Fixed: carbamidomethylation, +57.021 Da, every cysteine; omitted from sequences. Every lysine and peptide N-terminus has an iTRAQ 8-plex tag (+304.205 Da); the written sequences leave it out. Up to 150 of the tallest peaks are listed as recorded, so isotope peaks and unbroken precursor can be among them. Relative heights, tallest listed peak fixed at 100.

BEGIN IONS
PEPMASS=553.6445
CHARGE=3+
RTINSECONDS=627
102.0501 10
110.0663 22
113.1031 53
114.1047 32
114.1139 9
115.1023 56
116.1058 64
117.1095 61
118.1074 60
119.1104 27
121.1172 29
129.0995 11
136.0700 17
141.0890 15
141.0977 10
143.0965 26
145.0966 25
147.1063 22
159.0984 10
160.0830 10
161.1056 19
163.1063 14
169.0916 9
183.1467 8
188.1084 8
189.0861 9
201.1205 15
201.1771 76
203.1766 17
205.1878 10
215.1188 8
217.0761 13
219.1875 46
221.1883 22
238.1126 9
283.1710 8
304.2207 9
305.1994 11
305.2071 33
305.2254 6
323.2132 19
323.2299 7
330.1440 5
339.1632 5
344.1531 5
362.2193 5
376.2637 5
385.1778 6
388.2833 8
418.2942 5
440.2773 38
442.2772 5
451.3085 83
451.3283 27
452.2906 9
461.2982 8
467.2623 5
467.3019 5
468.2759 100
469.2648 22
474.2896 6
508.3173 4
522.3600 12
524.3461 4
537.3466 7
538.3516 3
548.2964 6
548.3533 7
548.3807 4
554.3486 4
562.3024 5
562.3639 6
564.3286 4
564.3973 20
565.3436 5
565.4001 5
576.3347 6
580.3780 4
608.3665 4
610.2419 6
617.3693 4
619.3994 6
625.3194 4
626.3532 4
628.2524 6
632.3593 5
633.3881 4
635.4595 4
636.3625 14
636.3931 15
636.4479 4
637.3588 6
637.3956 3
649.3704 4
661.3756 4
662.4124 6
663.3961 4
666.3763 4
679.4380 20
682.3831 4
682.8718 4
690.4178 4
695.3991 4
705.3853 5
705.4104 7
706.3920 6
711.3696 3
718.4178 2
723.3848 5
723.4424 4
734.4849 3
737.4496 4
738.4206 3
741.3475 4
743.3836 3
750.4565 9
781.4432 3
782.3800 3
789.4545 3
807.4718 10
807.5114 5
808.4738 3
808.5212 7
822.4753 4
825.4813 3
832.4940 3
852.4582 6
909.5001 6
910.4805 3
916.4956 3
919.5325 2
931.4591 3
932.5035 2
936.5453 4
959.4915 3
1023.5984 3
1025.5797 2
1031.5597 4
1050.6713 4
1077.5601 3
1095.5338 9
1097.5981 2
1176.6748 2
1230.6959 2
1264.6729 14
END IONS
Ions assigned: 451.3085 (y1); 564.3973 (y2); 679.4380 (y3); 750.4565 (y4); 807.4718 (y5); 468.2759 (b1); 636.3625 (b3); 723.3848 (b4); 1095.5338 (b8); 662.4124 (y3-NH3); 1077.5601 (y8-NH3); 705.3853 (b4-H2O); 440.2773 (a1); 608.3665 (a3); 695.3991 (a4); 113.1031 (reporter); 114.1047 (reporter); 114.1139 (reporter); 115.1023 (reporter); 116.1058 (reporter); 117.1095 (reporter); 118.1074 (reporter); 119.1104 (reporter); 121.1172 (reporter); 565.4001 (y2+i); 808.4738 (y5+i)
Best match: YPASEGADLK
Chance of being right: 99%
Other possibilities: -
Chemical formula: C60[13C]14H119N17[15N]2O23
Calculated monoisotopic mass: 1657.9137 Da
Share of listed intensity explained: 42%
Bonds covered: 8 of 9
Order not fixed by the main ion series: P2-A3

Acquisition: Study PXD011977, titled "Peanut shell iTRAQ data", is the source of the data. Taxon: Arachis hypogaea. Conditions of this sample: run type: fraction series; material: shell; extract: high-pH reversed-phase peptide fraction; itraq channels: mixed treatment conditions. Protease: trypsin. Note that the instrument was TripleTOF 5600.